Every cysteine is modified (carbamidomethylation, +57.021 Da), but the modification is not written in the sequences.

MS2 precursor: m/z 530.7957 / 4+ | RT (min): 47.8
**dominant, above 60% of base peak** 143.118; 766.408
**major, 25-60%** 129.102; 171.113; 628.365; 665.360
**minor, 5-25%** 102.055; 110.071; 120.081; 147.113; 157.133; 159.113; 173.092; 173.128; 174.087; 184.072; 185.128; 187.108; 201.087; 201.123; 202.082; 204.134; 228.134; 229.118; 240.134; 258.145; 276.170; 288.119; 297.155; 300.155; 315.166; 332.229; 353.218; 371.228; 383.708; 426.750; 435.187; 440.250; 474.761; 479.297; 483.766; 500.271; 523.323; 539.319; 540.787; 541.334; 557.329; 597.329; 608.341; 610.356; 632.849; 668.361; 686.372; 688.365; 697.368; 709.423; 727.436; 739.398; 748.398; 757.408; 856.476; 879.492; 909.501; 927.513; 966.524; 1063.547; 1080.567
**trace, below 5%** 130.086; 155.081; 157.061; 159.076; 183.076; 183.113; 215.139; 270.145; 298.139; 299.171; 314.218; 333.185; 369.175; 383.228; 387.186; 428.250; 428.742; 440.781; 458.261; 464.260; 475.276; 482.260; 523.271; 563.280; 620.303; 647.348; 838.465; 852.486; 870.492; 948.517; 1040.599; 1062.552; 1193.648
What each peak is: 147.11 [y1 +K] | 204.13 [y2 +G] | 332.23 [y3 +K] | 479.30 [y4 +F] | 608.34 [y5 +E] | 665.36 [y6 +G] | 333.19 [y6++] | 766.41 [y7 +T] | 383.71 [y7++] | 879.49 [y8 +L] | 440.25 [y8++] | 966.52 [y9 +S] | 483.77 [y9++] | 1080.57 [y10 +N] | 540.79 [y10++] | 1193.65 [y11 +L] | 597.33 [y11++] | 632.85 [y12++ +A] | 697.37 [y13++ +E] | 171.11 [b2 +AV] | 300.16 [b3 +E] | 428.25 [b4 +K] | 541.33 [b5 +L] | 628.37 [b6 +S] | 727.44 [b7 +V] | 856.48 [b8 +E] | 428.74 [b8++] | 927.51 [b9 +A] | 464.26 [b9++] | 1040.60 [b10 +L] | 129.10 [y1-H2O] | 130.09 [y1-NH3] | 187.11 [y2-NH3] | 314.22 [y3-H2O] | 647.35 [y6-H2O] | 748.40 [y7-H2O] | 948.52 [y9-H2O] | 474.76 [y9-H2O++] | 1062.55 [y10-H2O] | 1063.55 [y10-NH3] | 688.37 [y13-H2O++] | 523.32 [b5-H2O] | 610.36 [b6-H2O] | 709.42 [b7-H2O] | 838.47 [b8-H2O] | 909.50 [b9-H2O] | 143.12 [a2] | 157.13 [AL-CO internal] | 159.08 [TG internal] | 173.09 [EA-CO internal] | 173.13 [LS-CO internal] | 174.09 [NS-CO internal] | 183.08 [EA-H2O internal] | 183.11 [LS-H2O internal] | 184.07 [NS-H2O internal] | 185.13 [AL internal] | 201.09 [EA internal] | 201.12 [LS internal] | 202.08 [NS internal] | 215.14 [LT internal] | 228.13 [LN internal] | 229.12 [VE internal] | 240.13 [EK-H2O internal] | 258.15 [EK internal] | 276.17 [FK internal] | 288.12 [TGE internal] | 297.16 [LNS-H2O internal] | 299.17 [ALN internal] | 315.17 [LNS internal] | 353.22 [EKL-H2O internal] | 371.23 [EKL internal] | 387.19 [SVEA internal] | 435.19 [TGEF internal] | 458.26 [EKLS internal] | 102.06 [Imm-E] | 120.08 [Imm-F]
Candidates, best first:
* AVEKLSVEALNSLTGEFKGK: 0.99
Molecular formula: C94H158N24O31; Intensity explained: 89%; Bonds covered: 18 of 19; Organism: Homo sapiens; Residues whose order the peaks leave open: A1-V2

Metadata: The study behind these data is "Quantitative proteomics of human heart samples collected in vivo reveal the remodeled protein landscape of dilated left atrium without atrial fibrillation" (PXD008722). Sample source (organism): Homo sapiens. The sample was digested using trypsin. MS instrument: Q Exactive | fragmentation: HCD.